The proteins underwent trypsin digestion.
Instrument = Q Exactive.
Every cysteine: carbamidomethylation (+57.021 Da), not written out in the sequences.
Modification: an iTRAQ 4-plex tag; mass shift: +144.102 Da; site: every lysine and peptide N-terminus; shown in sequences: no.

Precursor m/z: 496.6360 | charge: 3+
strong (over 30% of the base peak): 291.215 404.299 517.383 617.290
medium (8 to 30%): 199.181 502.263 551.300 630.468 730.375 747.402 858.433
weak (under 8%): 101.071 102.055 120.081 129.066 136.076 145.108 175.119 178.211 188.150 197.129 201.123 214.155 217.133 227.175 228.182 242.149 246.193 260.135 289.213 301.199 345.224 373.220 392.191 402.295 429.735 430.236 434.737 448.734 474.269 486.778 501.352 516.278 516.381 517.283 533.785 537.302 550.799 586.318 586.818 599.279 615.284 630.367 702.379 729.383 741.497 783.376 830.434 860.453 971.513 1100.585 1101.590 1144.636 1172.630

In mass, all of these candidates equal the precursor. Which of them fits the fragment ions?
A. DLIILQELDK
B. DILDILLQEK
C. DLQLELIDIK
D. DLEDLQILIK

D.

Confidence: very strong
Fragment assignments: Imm-Q at 101.071; Imm-E at 102.055; tag ion at 145.108; int IL-CO at 199.181; int LQ-CO at 214.155; int IL at 227.175; int LQ at 242.149; b1 at 260.135; y1 at 291.215; a2 at 345.224; b2 at 373.220; y2 at 404.299; a3 at 474.269; b3 at 502.263; y3 at 517.383; b4-H2O at 599.279; b4 at 617.290; y4 at 630.468; a5 at 702.379; b5 at 730.375; y5-NH3 at 741.497; a6 at 830.434; b6 at 858.433; b7 at 971.513